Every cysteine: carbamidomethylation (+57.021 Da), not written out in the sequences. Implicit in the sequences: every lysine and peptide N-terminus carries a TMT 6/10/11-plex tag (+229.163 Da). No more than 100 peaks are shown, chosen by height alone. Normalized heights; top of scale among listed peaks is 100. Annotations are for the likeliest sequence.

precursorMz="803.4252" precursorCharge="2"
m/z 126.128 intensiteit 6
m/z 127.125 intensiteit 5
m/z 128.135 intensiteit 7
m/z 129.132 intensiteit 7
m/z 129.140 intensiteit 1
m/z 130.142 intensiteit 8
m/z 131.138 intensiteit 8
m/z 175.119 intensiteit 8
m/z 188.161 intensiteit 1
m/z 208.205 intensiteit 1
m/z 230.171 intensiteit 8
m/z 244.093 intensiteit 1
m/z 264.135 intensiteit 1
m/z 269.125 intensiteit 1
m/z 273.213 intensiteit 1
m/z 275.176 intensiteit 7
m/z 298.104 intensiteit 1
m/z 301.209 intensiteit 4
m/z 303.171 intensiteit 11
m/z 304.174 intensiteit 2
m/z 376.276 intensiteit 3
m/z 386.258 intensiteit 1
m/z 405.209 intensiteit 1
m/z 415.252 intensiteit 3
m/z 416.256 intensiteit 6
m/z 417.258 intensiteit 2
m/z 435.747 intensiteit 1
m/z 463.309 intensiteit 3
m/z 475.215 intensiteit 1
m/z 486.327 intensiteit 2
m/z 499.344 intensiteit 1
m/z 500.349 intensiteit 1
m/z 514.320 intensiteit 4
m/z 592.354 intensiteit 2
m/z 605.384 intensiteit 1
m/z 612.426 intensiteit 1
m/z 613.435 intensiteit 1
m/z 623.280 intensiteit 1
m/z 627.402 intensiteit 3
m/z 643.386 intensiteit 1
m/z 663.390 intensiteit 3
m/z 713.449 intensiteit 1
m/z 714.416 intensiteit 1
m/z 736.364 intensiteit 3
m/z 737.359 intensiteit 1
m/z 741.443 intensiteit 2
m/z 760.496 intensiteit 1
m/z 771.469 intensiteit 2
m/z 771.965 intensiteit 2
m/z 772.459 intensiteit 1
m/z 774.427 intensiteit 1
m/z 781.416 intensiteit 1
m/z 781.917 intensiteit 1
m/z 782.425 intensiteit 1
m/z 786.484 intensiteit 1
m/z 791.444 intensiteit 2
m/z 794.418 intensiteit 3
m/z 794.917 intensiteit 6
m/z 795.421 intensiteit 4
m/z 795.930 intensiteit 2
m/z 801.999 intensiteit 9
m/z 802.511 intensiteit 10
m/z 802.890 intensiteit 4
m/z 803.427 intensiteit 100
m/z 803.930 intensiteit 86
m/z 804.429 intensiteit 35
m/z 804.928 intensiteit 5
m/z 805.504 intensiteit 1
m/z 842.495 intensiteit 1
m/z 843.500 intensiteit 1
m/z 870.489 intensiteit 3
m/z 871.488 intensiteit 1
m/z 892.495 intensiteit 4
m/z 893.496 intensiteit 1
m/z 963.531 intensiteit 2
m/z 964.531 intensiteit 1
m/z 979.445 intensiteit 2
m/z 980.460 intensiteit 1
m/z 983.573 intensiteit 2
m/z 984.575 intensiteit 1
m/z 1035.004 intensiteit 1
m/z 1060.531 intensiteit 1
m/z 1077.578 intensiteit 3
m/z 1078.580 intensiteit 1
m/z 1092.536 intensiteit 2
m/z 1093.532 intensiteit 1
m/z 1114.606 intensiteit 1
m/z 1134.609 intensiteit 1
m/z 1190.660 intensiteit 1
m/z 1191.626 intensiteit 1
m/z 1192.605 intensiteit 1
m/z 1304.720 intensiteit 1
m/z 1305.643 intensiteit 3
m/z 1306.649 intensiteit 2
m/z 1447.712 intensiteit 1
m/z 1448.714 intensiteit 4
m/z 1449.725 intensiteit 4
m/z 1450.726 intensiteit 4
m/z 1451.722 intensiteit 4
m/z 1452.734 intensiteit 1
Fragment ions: reporter 126.128 | reporter 127.125 | reporter 128.135 | reporter 129.132 | reporter 129.140 | reporter 130.142 | reporter 131.138 | y1 175.119 | cleaved tag 230.171 | a1 273.213 | b1 301.209 | y3 405.209 | b2 415.252 | y4-NH3 475.215 | a3 486.327 | b3 514.320 | y5 623.280 | b4 627.402 | a5 713.449 | y6 736.364 | b5 741.443 | p-H2O 2+ 794.418 | p-NH3 2+ 794.917 | p-NH3 2+ isotope 795.421 | p 2+ 803.427 | p 2+ isotope 803.930 | p 2+ 2nd isotope 804.429 | p 2+ 3rd isotope 804.928 | a6 842.495 | a6 isotope 843.500 | b6 870.489 | b6 isotope 871.488 | y8 979.445 | b7 983.573 | b7 isotope 984.575 | y9 1092.536 | y9 isotope 1093.532 | b8 1114.606 | y11 1305.643 | y11 isotope 1306.649
Possible identities:
* ANVINEIMSTER [firm, 99%]
Elemental formula: C64[13C]4H117N18[15N]O23S
Precursor error: -2.3 ppm
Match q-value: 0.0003
Precursor neutral mass: 1604.836 Da
Order not fixed by the main ion series: T10-E11

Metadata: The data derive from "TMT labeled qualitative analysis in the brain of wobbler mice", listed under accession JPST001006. The sample was obtained from Mus musculus. Brain proteins digested, TMT-labelled, pooled, high-pH reversed-phase fractionated; LC-MS/MS on Q Exactive. Experimental condition: material: brain; tmt mix: wobbler and wild type; fraction: 12. Proteins were subjected to digestion with trypsin. Mass spectrometer: Q Exactive.